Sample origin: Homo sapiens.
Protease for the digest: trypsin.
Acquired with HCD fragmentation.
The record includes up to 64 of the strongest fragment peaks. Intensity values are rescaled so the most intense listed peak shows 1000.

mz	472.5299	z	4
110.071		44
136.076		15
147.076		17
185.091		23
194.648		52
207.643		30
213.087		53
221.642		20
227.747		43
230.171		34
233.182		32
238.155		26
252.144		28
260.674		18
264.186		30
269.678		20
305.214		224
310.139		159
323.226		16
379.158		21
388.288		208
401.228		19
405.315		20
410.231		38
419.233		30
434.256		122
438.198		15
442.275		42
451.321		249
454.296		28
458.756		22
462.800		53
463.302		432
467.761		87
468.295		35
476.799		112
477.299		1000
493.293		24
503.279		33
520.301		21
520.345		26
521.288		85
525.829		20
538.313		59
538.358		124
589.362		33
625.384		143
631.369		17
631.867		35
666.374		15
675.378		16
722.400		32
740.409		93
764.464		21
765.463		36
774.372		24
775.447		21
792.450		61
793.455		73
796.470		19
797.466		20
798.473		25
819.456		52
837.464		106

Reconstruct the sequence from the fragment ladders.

At charge 4+, a precursor m/z of 472.5299 gives a neutral mass of 1886.090 Da.

Stepping through the y ions from the C-terminus, beginning from water plus a proton (19.018):
y1 451.321: +432.303 = K(+304.21)
y2 538.358: +87.037 = S
y3 625.384: +87.026 = S
y4 740.409: +115.025 = D
y5 837.464: +97.055 = P
From: last y ion; to: whole peptide (MH+); difference: 1049.63 = a gap, not read here

b series read N-terminus first; origin at a proton (1.007):
b1 434.256: +433.249 = E with the terminal +304.21
b2 521.288: +87.032 = S

Across the two ladders, b 521.288 to the complement of y 837.464: 529.35 = a gap that may be K(+304.21) + P (this step gives no order)

These singly charged ions give only part of the sequence: (+304.21)-ES[529.35 Da]PDSSK(+304.21).

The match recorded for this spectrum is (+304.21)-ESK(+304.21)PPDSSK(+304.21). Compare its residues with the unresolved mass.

The gap of 529.35 is K(+304.21)P, calculated 529.355.
Peptide mass: 1886.093 Da (calculated).

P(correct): 99%
Assigned peaks: 477.299 is b3(2+) | 451.321 is y1 | 305.214 is cleaved tag | 310.139 is internal PPD | 625.384 is y3 | 538.358 is y2 | 434.256 is b1 | 837.464 is y5 | 740.409 is y4 | 467.761 is y6(2+) | 521.288 is b2 | 213.087 is internal PD | 819.456 is y5-H2O | 410.231 is y5-H2O(2+) | 468.295 is b3-H2O(2+) | 631.867 is b6(2+) | 503.279 is b2-H2O | 722.400 is y4-H2O | 419.233 is y5(2+) | 520.345 is y2-H2O | 493.293 is a2 | 185.091 is internal PD-CO | 458.756 is y6-H2O(2+) | 525.829 is b4(2+) | 269.678 is y2(2+) | 260.674 is y2-H2O(2+) | 675.378 is b7(2+) | 666.374 is b7-H2O(2+)